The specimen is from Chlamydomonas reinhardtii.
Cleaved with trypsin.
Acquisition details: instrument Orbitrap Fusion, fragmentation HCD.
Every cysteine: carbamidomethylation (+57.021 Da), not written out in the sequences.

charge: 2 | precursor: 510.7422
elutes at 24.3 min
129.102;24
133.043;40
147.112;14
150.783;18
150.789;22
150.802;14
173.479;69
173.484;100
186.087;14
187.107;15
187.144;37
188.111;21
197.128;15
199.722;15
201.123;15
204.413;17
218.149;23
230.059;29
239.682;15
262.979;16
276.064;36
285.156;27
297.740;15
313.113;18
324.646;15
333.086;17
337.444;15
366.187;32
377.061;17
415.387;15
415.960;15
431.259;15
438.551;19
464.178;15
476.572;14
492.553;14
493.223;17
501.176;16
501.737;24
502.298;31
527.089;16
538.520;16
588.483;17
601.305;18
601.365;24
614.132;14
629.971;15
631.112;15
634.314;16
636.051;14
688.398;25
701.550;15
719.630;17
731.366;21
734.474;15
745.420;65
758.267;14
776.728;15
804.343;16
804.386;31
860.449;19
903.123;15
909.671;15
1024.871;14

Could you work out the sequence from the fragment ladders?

In neutral form, the 2+ precursor at m/z 510.7422 has a mass of 1019.470 Da.

In the y series, reading runs from the C-terminus and begins at water plus a proton (19.018):
y1 147.112: +128.094 = K
y2 218.149: +71.037 = A
y4 431.259: +213.110 = possibly G + R, or N + V (order not shown)
y5 502.298: +71.039 = A
y6 601.365: +99.067 = V
y7 688.398: +87.033 = S
y8 745.420: +57.022 = G
y9 860.449: +115.029 = perhaps D
Step from the final y ion to the whole peptide (MH+): 160.03 = C(+57.02)

b series | from N-terminus | start H+ (1.007):
b2 276.064: +275.057 = possibly C(+57.02) + D (order not shown)
b3 333.086: +57.022 = G

From these steps alone: C<115.029>GSVA<213.110>AK.

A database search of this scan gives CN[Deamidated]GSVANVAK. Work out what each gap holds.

N[Deamidated] accounts for the 115.029 gap (calc. 115.027).
NV accounts for the 213.110 gap (calc. 213.111).
Whole peptide: calculated 1019.471 Da, measured 1019.470.

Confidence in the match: high, 99%
Peak annotations:
| m/z | ion |
|---|---|
| 745.420 | y8 |
| 133.043 | a1 |
| 276.064 | b2 |
| 502.298 | y5 |
| 285.156 | int(VAN) |
| 688.398 | y7 |
| 601.365 | y6 |
| 501.737 | prec-H2O^2 |
| 129.102 | y1-H2O |
| 218.149 | y2 |
| 860.449 | y9 |
| 333.086 | b3 |
| 501.176 | b5-H2O |
| 201.123 | y2-NH3 |
| 431.259 | y4 |
| 147.112 | y1 |